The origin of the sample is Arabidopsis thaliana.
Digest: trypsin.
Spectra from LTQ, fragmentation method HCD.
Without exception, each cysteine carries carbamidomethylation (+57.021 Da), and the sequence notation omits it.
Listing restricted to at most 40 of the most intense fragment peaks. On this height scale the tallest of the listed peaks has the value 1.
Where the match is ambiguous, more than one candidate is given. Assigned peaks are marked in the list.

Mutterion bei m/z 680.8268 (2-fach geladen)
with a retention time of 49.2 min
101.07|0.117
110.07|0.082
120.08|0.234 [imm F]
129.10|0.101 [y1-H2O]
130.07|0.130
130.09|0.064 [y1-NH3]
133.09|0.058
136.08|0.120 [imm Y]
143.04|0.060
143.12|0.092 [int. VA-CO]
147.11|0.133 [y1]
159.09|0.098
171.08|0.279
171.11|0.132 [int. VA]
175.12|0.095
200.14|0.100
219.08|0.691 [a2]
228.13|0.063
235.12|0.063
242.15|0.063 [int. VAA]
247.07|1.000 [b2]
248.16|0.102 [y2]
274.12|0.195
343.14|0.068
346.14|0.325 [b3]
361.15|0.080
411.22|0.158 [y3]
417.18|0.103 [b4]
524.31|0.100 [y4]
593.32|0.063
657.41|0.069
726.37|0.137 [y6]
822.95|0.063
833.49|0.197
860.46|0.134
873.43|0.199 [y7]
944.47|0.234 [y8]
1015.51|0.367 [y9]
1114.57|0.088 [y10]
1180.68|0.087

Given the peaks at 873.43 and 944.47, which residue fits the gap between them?
A residue mass of 71.04, that of alanine (A), matches the observed gap of 71.04.

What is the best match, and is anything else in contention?
DMVAAFSDLYTK - very strong, 99%

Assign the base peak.
m/z 247.07 is assigned as b2, that is, the first 2 residues (DM), charge 1+.

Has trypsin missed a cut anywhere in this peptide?
Zero.

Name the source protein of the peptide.
COP9 signalosome complex subunit 8 (CSN8, P43255), residues 109 to 120 (shared; other genes: 1).

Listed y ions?
y1, y2, y3, y4, y6, y7, y8, y9 and y10.